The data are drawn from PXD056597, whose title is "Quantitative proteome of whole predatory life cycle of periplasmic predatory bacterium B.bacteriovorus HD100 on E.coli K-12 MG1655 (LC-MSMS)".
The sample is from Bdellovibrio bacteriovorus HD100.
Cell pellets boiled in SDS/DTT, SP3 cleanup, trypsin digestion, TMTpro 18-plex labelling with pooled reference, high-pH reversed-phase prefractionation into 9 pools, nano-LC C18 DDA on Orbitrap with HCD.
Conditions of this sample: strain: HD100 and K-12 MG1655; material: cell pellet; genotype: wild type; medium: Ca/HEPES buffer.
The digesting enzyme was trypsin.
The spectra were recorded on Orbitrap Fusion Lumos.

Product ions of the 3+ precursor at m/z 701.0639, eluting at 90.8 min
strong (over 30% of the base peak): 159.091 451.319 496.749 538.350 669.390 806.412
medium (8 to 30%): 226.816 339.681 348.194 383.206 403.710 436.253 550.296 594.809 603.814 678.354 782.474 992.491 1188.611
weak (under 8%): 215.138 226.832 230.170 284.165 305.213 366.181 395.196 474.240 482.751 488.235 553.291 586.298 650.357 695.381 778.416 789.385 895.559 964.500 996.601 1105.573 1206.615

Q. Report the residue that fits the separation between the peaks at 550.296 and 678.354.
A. The two peaks differ by 128.058; this matches glutamine (Q), residue mass 128.059.

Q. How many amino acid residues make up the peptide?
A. The peptide has 12 residues.

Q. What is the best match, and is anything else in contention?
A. [TMTpro]-MNQQWLTILMSK[TMTpro]
Match confidence: 99%
Competing matches: none

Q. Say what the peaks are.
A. 806.412 [b4+] | 538.350 [y2+] | 669.390 [y3+] | 159.091 [immonium W] | 451.319 [y1+] | 782.474 [y4+] | 678.354 [b3+] | 436.253 [b1+] | 1188.611 [b7-H2O+] | 992.491 [b5+] | 550.296 [b2+] | 305.213 [whole tag] | 996.601 [y6+] | 695.381 [p-NH3+++] | 778.416 [a4+] | 1105.573 [b6+] | 789.385 [b4-NH3+] | 215.138 [int LT] | 895.559 [y5+] | 650.357 [a3+] | 964.500 [a5+] | 1206.615 [b7+]

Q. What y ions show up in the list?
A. y1, y2, y3, y4, y5 and y6.

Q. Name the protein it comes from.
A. DUF4442 domain-containing protein (Bd3581, Q6MHG4), residues 1 to 12.

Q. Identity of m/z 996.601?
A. It is y6+ at m/z 996.601: the last 6 residues (TILMSK), charge 1+.

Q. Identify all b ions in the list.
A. b1, b2, b3, b4, b5, b6 and b7.